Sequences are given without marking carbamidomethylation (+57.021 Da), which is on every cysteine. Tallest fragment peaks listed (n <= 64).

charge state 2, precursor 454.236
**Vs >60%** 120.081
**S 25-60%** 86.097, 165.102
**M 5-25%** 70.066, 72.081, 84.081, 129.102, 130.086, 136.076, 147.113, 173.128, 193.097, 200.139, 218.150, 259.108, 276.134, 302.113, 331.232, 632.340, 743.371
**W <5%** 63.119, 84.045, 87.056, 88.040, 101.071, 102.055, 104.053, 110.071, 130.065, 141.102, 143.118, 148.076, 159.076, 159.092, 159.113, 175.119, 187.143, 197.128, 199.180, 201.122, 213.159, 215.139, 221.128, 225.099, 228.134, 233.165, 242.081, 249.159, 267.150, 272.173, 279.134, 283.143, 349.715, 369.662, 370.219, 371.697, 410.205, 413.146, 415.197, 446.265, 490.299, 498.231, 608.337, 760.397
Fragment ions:
84.045,immonium Q-NH3
84.081,immonium K-NH3
86.097,immonium L/I
88.040,immonium D
101.071,immonium Q
120.081,immonium F
129.102,y1-H2O
130.086,y1-NH3
147.113,y1
159.092,immonium W
200.139,y2-H2O
201.122,y2-NH3
218.150,y2
259.108,b2-NH3
276.134,b2
302.113,internal WD
331.232,y3
371.697,y6-H2O²⁺
415.197,internal WDI
446.265,y4
632.340,y5
743.371,y6-NH3
760.397,y6
Candidate: FQWDIAK (secure)
Molecular formula: C44H62N10O11
Intensity explained: 65%
Bonds covered: 6 of 6
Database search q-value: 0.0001
Protein match: V-type proton ATPase subunit C (PSYICH_LOCUS14409, A0A9P0D8M1)
Taxon: Psylliodes chrysocephalus
Stretches of unproven order: none

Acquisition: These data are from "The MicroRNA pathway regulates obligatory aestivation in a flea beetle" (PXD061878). Source organism: Psylliodes chrysocephalus. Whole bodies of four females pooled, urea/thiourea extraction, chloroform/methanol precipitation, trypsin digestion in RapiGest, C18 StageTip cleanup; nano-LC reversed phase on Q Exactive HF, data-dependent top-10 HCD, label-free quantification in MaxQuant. Sample details: material: whole body, adult females (pool of 4). The peptides come from proteins digested with trypsin. Frag. method: HCD.